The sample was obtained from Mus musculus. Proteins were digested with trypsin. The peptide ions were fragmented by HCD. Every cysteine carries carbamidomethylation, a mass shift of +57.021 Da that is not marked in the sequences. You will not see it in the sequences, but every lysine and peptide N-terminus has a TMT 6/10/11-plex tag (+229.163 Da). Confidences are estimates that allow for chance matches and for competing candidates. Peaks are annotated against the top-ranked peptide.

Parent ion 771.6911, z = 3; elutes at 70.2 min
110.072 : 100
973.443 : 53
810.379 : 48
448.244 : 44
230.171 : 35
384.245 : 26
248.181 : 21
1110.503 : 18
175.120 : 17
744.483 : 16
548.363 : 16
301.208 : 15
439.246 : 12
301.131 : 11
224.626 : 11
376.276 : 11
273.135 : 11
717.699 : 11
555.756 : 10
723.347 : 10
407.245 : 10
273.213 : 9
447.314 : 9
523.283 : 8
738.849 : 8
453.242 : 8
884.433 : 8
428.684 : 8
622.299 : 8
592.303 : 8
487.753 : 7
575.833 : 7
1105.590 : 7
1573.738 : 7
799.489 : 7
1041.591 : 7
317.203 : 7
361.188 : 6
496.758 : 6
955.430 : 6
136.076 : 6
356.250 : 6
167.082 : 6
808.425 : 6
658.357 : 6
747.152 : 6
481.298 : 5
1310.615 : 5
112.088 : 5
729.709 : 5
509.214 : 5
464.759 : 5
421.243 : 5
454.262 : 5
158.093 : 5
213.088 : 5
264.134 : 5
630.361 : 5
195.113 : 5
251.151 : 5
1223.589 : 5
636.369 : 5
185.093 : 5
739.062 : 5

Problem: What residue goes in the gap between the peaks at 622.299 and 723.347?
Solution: A residue mass of 101.048, that of threonine (T), matches the observed gap of 101.048.

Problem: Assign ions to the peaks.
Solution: y1 at 175.120 | y4 at 509.214 | y5 at 622.299 | y6 at 723.347 | y7 at 810.379 | y8 at 973.443 | y9 at 1110.503 | y9²⁺ at 555.756 | y10 at 1223.589 | y11 at 1310.615 | b1 at 301.208 | b2 at 448.244 | y1-NH3 at 158.093 | y8-H2O at 955.430 | y13-H3PO4²⁺ at 738.849 | y14-H3PO4 at 1573.738 | y16-H3PO4²⁺ at 884.433 | b2-CH4SO at 384.245 | b3-CH4SO at 481.298 | b6-H3PO4 at 808.425 | b9-H3PO4 at 1105.590 | a1 at 273.213 | int. PS-H2O at 167.082 | int. PS at 185.093 | int. PP at 195.113 | int. LH at 251.151 | int. HY-CO at 273.135 | int. HY at 301.131 | immonium H at 110.072 | immonium R-NH3 at 112.088 | immonium Y at 136.076 | whole tag at 230.171

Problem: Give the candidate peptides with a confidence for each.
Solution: AM[+15.9949]PPPS[+79.9663]PSLHYSTLSCSR
Confidence: confident

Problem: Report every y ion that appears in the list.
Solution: y1, y4, y5, y6, y7, y8, y9, y10 and y11.

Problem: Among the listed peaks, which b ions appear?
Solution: b1 and b2.